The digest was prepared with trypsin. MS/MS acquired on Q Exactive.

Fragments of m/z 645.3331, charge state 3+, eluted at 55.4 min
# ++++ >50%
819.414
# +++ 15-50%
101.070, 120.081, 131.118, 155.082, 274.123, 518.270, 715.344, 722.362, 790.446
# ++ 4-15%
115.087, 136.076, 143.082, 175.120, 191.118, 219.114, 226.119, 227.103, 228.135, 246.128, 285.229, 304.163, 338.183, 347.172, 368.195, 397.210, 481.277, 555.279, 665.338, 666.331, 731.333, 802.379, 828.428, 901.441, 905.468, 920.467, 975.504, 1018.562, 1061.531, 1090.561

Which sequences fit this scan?
FAQPETGLGITPGFGGTQR
P(correct): 0.99

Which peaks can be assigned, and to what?
819.414 y8 | 722.362 y7 | 120.081 imm F | 518.270 y5 | 101.070 imm Q | 155.082 int PG | 175.120 y1 | 665.338 y6 | 226.119 int QP | 920.467 y9 | 191.118 a2 | 227.103 int PE | 901.441 b9 | 219.114 b2 | 802.379 y8-NH3 | 555.279 int PETGLG | 731.333 b7 | 1090.561 y11 | 347.172 b3 | 228.135 int GLG